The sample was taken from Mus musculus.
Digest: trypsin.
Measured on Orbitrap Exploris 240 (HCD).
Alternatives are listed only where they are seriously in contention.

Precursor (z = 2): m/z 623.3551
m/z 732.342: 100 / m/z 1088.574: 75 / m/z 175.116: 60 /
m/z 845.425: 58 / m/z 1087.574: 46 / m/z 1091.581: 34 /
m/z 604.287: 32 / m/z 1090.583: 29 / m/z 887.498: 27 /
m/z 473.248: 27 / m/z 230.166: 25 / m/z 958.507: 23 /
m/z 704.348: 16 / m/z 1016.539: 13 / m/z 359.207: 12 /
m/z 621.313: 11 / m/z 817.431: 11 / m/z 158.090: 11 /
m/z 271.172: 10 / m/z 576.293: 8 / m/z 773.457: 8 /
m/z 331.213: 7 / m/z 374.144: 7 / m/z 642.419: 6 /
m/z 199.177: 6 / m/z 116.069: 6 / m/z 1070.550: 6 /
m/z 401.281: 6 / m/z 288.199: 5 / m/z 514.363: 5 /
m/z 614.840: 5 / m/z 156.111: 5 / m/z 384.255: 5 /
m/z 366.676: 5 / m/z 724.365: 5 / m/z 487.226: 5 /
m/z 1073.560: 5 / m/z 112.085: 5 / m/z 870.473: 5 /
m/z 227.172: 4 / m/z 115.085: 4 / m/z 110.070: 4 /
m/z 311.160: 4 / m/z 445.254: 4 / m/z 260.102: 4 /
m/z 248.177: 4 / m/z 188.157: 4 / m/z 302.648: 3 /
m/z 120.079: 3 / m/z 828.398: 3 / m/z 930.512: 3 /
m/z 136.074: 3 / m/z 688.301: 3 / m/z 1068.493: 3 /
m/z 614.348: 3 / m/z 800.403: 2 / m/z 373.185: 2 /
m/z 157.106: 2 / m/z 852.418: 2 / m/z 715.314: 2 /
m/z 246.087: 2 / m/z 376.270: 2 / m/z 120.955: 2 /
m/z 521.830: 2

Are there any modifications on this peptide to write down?
Affirmative: a TMT 6/10/11-plex tag on the N-terminus.

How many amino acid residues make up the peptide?
Length: 8 residues.

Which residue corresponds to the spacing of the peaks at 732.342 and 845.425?
It works out to 113.083, which fits leucine or isoleucine (L/I) (residue mass 113.084).

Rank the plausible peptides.
[TMT6plex]-ENMQILLR, 0.99

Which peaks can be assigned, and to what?
175.116 y1 +R, 288.199 y2 +L, 401.281 y3 +L, 514.363 y4 +I, 642.419 y5 +Q, 773.457 y6 +M, 887.498 y7 +N, 359.207 b1 +[TMT6plex]-E, 473.248 b2 +N, 604.287 b3 +M, 732.342 b4 +Q, 845.425 b5 +I, 958.507 b6 +L, 157.106 y1-H2O, 158.090 y1-NH3, 271.172 y2-NH3, 384.255 y3-NH3, 870.473 y7-NH3, 715.314 b4-NH3, 828.398 b5-NH3, 331.213 a1, 445.254 a2, 576.293 a3, 704.348 a4, 817.431 a5, 930.512 a6, 614.348 prec-H2O 2+, 614.840 prec-NH3 2+, 199.177 internal IL-CO, 227.172 internal IL, 246.087 internal NM, 260.102 internal MQ, 373.185 internal MQI, 374.144 internal NMQ, 487.226 internal NMQI, 112.085 imm. R-NH3, 230.166 intact tag

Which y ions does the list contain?
y1, y2, y3, y4, y5, y6 and y7.

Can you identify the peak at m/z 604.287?
m/z 604.287 corresponds to b3, i.e. the first 3 residues (ENM), charge 1+.